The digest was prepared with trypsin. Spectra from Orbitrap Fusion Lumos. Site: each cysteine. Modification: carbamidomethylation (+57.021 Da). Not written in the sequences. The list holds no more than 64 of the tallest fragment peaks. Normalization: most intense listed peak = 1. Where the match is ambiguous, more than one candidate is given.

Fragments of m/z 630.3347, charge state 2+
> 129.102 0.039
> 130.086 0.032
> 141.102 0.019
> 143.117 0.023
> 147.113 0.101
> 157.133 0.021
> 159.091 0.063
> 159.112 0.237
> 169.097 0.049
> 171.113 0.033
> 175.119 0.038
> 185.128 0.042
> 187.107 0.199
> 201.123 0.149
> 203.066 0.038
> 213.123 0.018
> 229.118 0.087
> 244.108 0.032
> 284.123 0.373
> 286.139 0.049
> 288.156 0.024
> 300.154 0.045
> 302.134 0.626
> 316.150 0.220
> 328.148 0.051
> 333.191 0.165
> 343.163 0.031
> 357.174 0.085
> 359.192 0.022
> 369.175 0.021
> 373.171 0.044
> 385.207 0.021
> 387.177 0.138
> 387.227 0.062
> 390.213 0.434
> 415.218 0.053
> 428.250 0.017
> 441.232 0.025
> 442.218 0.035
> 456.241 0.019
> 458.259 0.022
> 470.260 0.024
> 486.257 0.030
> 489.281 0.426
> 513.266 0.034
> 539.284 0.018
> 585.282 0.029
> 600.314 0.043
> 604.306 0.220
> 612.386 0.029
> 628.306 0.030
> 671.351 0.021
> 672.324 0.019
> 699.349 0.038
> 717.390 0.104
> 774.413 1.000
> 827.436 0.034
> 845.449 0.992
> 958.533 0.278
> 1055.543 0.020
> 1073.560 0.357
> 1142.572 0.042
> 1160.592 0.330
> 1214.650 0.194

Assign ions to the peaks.
y1 at 147.113, y2 at 333.191, y3 at 390.213, y4 at 489.281, y5 at 604.306, y6 at 717.390, y7 at 774.413, y8 at 845.449, y9 at 958.533, y10 at 1073.560, y11 at 1160.592, b2 at 187.107, b3 at 302.134, b4 at 415.218, b5 at 486.257, y1-18 at 129.102, y1-17 at 130.086, y8-18 at 827.436, y10-18 at 1055.543, y11-18 at 1142.572, b2-18 at 169.097, b3-18 at 284.123, a2 at 159.112, a5 at 458.259, int GL-28 at 143.117, int LA-28 at 157.133, int GL at 171.113, int LA at 185.128, int DL-28 at 201.123, int SD at 203.066, int DL at 229.118, int GW at 244.108, int GLD at 286.139, int DLA at 300.154, int SDL at 316.150, int DLAG at 357.174, int GLDV at 385.207, imm. W at 159.091

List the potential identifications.
VSDLAGLDVGWK [99%]

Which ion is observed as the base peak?
Peak m/z 774.413 -> y7: the last 7 residues (GLDVGWK), charge 1+.